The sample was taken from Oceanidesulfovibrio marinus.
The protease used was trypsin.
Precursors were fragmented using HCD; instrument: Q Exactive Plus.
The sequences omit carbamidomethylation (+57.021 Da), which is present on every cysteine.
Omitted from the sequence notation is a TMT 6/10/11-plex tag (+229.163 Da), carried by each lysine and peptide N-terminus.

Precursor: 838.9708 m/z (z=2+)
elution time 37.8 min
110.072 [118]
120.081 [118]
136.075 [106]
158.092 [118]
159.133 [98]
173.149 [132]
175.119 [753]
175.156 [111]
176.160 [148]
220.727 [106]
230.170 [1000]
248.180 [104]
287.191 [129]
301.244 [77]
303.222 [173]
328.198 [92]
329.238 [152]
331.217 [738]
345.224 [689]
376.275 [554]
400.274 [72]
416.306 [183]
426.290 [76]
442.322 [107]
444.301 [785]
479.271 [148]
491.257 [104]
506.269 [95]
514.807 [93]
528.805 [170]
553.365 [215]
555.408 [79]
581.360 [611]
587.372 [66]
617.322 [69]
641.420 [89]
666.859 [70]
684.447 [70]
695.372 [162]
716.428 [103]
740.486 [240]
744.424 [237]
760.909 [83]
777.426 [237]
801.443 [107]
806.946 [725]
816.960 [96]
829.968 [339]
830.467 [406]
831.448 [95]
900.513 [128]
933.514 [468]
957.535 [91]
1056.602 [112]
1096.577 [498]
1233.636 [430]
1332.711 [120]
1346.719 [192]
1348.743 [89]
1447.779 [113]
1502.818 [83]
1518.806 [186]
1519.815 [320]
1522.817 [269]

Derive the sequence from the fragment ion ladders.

A precursor at m/z 838.9708 with charge 2+ means a neutral mass of 1675.927 Da.

The y-ion series, read from the C-terminus, with a start of 19.018 (water plus a proton):
y1 175.119: +156.101 = R
y3 345.224: +170.105 = maybe A + V, or G + L/I; order not shown
y(n) 777.426: +432.202 = an open gap
y(n) 933.514: +156.088 = maybe R, or G + V; order not shown
y(n) 1096.577: +163.063 = Y
y(n) 1233.636: +137.059 = H
y(n) 1346.719: +113.083 = L/I
From the final y ion to the full peptide (MH+): 330.22 = T with the terminal +229.16

b-ion series, N-terminus onward, starting at 1.007 (a proton):
b1 331.217: +330.210 = T with the terminal +229.16
b2 444.301: +113.084 = L/I
b3 581.360: +137.059 = H
b4 744.424: +163.064 = Y
b5 801.443: +57.019 = G
b6 900.513: +99.070 = V
b7 957.535: +57.022 = G
b8 1056.602: +99.067 = V
b10 1332.711: +276.109 = maybe E + F; order not shown
b12 1502.818: +170.107 = maybe A + V, or G + L/I; order not shown
From the final b ion to the whole peptide (MH+ minus water): 156.11 = R

So far the sequence reads TLHYGVGV(276.109 Da)(170.107 Da)R, with masses in place of the unread parts. Any L could be I.

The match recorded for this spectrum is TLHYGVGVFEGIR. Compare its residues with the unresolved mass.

276.109: FE, 276.111 by calculation
170.107: GI, 170.106 by calculation
The peptide's calculated mass is 1675.925 Da.

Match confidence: 99%
Labelled peaks:
110.072,imm(H)
120.081,imm(F)
136.075,imm(Y)
158.092,y1-NH3
175.119,y1
230.170,tag ion
303.222,a1
328.198,y3-NH3
331.217,b1
345.224,y3
416.306,a2
426.290,b2-H2O
444.301,b2
479.271,b7^2+
528.805,b8^2+
553.365,a3
581.360,b3
617.322,y11^2+
666.859,b10^2+
695.372,b11^2+
716.428,a4
744.424,b4
777.426,y7
801.443,b5
829.968,parent-H2O^2+
830.467,parent-H2O^2+ M+1
900.513,b6
933.514,y9
957.535,b7
1056.602,b8
1096.577,y10
1233.636,y11
1332.711,b10
1346.719,y12
1502.818,b12